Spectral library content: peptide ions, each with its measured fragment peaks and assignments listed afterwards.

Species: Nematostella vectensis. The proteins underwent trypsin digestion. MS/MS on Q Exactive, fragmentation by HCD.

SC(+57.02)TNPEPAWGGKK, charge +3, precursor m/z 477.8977
101.072 (8)
102.056 (84) imm(E)
105.067 (34)
110.072 (8)
114.092 (7)
115.087 (11)
129.066 (7)
129.103 (37) y(1)-H2O
136.076 (10)
141.103 (12)
143.082 (7)
147.113 (13) y(1)
155.082 (9)
159.093 (19) imm(W)
159.113 (61)
169.098 (7)
175.120 (38)
187.108 (19)
195.076 (7)
197.129 (7)
199.108 (18)
200.140 (9)
212.104 (7)
213.033 (8)
215.140 (7)
216.098 (12)
227.103 (29)
241.082 (9)
248.071 (30) b(2)
258.108 (12)
304.162 (17)
312.179 (7)
336.618 (9)
372.214 (13) y(7)++
377.700 (28)
389.252 (15) y(4)
416.299 (12)
417.193 (11)
433.205 (11)
445.151 (13) b(4)-H2O
463.163 (27) b(4)
485.261 (9) y(9)++
504.243 (23)
513.317 (12)
530.344 (33)
543.191 (7) b(5)-NH3
546.234 (19)
558.289 (17)
560.216 (13) b(5)
575.333 (28) y(5)
586.288 (14)
597.314 (8) int PAWGGK
609.312 (19)
610.315 (22)
611.315 (24)
633.287 (24)
646.374 (16) y(6)
657.341 (11)
671.372 (10)
675.278 (18)
743.422 (100) y(7)
762.327 (10)
789.321 (33)
969.503 (11)
Reliability: very high

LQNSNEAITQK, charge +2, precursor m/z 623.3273
86.097 (100) imm(L/I)
86.102 (5)
87.056 (4) imm(N)
97.722 (9)
97.727 (5)
100.077 (4)
101.072 (13) imm(Q)
102.056 (7) imm(E)
109.651 (3)
110.072 (28)
129.103 (40) y(1)-H2O
130.087 (14) y(1)-NH3
131.118 (50)
136.076 (13)
145.097 (5)
147.113 (24) y(1)
153.078 (6)
173.092 (12)
175.119 (22)
175.652 (3)
183.113 (3)
196.145 (5)
197.129 (18)
208.097 (4)
214.156 (25) a(2)
225.103 (4)
225.124 (35) b(2)-NH3
226.083 (5)
226.124 (3)
227.413 (3)
240.136 (3)
242.151 (46) b(2)
244.166 (3)
258.145 (7) y(2)-NH3
275.172 (4) y(2)
292.140 (5)
310.177 (6)
347.332 (4)
376.220 (39) y(3)
396.875 (3)
470.209 (5)
489.305 (6) y(4)
494.237 (4)
557.781 (5) y(10)-H2O++
560.341 (16) y(5)
605.815 (7)
613.339 (7)
613.838 (27)
614.337 (35)
614.829 (4)
620.380 (4)
689.383 (5) y(6)
799.885 (4)
803.439 (13)
862.422 (4)
873.487 (5)
874.494 (6)
890.449 (7)
987.477 (6) y(9)-NH3
1002.527 (13)
1003.529 (19)
1004.503 (57) y(9)
1115.535 (7) y(10)-NH3
Reliability: very high